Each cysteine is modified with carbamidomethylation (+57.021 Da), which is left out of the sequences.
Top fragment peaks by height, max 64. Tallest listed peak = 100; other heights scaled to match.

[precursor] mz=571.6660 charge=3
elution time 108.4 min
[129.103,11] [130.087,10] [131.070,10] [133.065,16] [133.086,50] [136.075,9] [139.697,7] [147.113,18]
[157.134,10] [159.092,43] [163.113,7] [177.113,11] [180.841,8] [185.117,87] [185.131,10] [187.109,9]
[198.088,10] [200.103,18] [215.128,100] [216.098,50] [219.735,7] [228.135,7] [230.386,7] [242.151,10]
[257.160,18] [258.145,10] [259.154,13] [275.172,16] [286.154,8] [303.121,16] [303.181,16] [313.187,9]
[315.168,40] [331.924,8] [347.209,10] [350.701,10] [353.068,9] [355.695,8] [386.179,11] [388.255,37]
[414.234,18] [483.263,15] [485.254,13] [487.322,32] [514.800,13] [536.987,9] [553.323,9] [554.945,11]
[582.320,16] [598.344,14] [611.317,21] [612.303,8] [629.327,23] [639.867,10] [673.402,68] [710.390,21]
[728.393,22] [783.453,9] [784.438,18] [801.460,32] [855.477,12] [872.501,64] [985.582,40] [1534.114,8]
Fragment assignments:
y_1-18	129.103
y_1-17	130.087
y_1	147.113
immonium W	159.092
SV internal	187.109
b_2-18	198.088
AQ internal	200.103
b_2	216.098
VQ internal	228.135
LQ internal	242.151
y_2-18	257.160
y_2-17	258.145
y_2	275.172
WV internal	286.154
NVV internal	313.187
b_3	315.168
AQW internal	386.179
y_3	388.255
b_4	414.234
AQWV internal	485.254
y_4	487.322
b_6-18	611.317
b_6-17	612.303
b_6	629.327
y_5	673.402
b_7-18	710.390
b_7	728.393
y_6-17	784.438
y_6	801.460
y_7-17	855.477
y_7	872.501
y_8	985.582
Best match: TNVVQSVLAQWVLQK (99%)
Precursor error: +8.2 ppm | Share of listed intensity explained: 57% | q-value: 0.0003

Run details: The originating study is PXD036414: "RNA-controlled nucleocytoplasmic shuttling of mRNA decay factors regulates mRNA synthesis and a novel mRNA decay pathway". Organism(s): Saccharomyces cerevisiae. Sample conditions: treatment: anti-FLAG pull-down (bait Xrn1-FLAG); extract: SDS-PAGE in-gel tryptic digest. Enzyme: trypsin. Acquisition details: instrument Q Exactive, fragmentation HCD.